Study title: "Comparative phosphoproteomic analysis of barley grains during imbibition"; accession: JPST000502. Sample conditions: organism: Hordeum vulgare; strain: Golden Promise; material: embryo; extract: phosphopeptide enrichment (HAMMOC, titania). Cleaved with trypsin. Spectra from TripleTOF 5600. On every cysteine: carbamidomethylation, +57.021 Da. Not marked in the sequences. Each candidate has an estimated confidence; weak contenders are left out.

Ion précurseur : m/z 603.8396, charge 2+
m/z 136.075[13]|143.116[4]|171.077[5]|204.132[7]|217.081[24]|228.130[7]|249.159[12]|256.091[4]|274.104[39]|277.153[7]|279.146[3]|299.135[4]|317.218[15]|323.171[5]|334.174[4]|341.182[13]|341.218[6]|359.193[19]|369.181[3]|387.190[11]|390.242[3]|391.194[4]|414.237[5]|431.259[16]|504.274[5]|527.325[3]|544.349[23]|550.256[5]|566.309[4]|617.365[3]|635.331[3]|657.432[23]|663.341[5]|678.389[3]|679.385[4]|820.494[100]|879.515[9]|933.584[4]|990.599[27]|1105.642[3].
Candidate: TDGIYIINLGK, very high
Precursor mass error: -0.8 ppm; Backbone bonds with an ion: 9 of 10; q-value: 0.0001; Measured neutral mass: 1205.665 Da; Residues whose order the peaks leave open: G10-K11
Assignments:
y7	820.494
b3	274.104
y9	990.599
b2	217.081
y6	657.432
y5	544.349
a4	359.193
y4	431.259
y3	317.218
immonium Y	136.075
b4	387.190
y2	204.132
internal-IIN	341.218
b5	550.256
y4-NH3	414.237
b6	663.341
b3-H2O	256.091
y8	933.584
internal-IYI	390.242
b4-H2O	369.181
y5-NH3	527.325
y10	1105.642